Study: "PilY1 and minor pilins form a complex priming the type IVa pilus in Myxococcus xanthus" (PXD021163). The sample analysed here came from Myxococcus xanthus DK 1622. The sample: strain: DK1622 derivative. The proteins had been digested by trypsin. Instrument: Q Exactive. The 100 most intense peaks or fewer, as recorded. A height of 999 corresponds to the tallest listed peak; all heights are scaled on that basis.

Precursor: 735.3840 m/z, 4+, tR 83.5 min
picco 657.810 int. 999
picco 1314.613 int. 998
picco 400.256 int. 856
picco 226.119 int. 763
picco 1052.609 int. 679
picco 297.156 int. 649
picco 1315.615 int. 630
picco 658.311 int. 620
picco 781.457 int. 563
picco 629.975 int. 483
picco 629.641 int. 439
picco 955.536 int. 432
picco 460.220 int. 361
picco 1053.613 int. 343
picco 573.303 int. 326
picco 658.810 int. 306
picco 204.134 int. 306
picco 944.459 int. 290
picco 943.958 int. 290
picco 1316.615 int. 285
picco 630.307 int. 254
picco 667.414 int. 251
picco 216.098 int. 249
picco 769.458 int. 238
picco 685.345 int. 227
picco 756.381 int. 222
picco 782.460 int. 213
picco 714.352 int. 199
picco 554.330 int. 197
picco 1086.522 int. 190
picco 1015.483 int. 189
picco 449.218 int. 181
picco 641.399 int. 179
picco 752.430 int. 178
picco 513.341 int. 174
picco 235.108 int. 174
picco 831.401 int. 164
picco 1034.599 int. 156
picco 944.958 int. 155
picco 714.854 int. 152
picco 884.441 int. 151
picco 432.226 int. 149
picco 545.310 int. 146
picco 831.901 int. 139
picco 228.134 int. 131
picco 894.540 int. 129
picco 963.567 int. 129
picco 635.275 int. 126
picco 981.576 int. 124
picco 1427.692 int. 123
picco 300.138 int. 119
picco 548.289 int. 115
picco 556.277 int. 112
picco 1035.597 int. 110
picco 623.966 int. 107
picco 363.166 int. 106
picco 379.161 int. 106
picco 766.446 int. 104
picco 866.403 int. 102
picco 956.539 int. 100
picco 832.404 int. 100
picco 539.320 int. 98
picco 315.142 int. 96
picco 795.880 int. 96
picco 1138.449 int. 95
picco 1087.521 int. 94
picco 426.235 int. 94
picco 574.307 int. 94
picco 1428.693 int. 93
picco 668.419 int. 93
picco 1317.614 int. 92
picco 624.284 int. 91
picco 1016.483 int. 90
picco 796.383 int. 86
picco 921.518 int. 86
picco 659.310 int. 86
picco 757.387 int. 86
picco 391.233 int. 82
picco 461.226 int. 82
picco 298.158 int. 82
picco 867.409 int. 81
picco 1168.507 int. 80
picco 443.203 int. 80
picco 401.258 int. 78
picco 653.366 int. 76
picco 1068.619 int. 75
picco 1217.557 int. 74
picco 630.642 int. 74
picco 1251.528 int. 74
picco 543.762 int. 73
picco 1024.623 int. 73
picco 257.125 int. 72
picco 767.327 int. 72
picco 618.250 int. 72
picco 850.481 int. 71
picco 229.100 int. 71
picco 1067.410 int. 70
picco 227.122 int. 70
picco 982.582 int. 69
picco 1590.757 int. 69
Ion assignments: y12++ (657.810), y12 (1314.613), internal PQ (226.119), b11 (1052.609), internal APQ (297.156), y12 iso1 (1315.615), y12++ iso1 (658.311), b8 (781.457), y17+++ iso1 (629.975), y17+++ (629.641), internal PQAY (460.220), b11 iso1 (1053.613), internal PQAYL (573.303), y12++ iso2 (658.810), y17++ iso1 (944.459), y17++ (943.958), y12 iso2 (1316.615), y17+++ iso2 (630.307), b7 (667.414), internal GAS (216.098), y6 (685.345), y7 (756.381), b8 iso1 (782.460), y13++ (714.352), b6 (554.330), y10 (1086.522), y9 (1015.483), y4 (449.218), internal AY (235.108), y15++ (831.401), b11-H2O (1034.599), y17++ iso2 (944.958), y13++ iso1 (714.854), y8 (884.441), y15++ iso1 (831.901), internal IN (228.134), b9 (894.540), b10-H2O (963.567), b10 (981.576), y13 (1427.692), internal PMA (300.138), y5 (548.289), b11-H2O iso1 (1035.597), internal QAY (363.166), y15++ iso2 (832.404), internal PGASLI (539.320), y14++ (795.880), y10 iso1 (1087.521), internal PGASL (426.235), internal PQAYL iso1 (574.307), y13 iso1 (1428.693), b7 iso1 (668.419), y12 iso3 (1317.614), y9 iso1 (1016.483), y14++ iso1 (796.383), y12++ iso3 (659.310), y7 iso1 (757.387), b8++ (391.233), internal PQAY iso1 (461.226), internal APQ iso1 (298.158), y11 (1217.557), y17+++ iso3 (630.642), y10++ (543.762), internal PM (229.100), internal PQ iso1 (227.122), b10 iso1 (982.582), y14 (1590.757)
Possible identities:
* KPGASLINISAPQAYLPMAMQAHVC[Carbamidomethyl]AAK [99%]
Molecular formula: C129H212N36O36S3
Share of listed intensity explained: 77%
Backbone bonds with an ion: 18 of 27
Protein match: Oxidoreductase, short chain dehydrogenase/reductase family (MXAN_5838, Q1D048)
Residues: 137-164
Precursor neutral mass: 2937.507 Da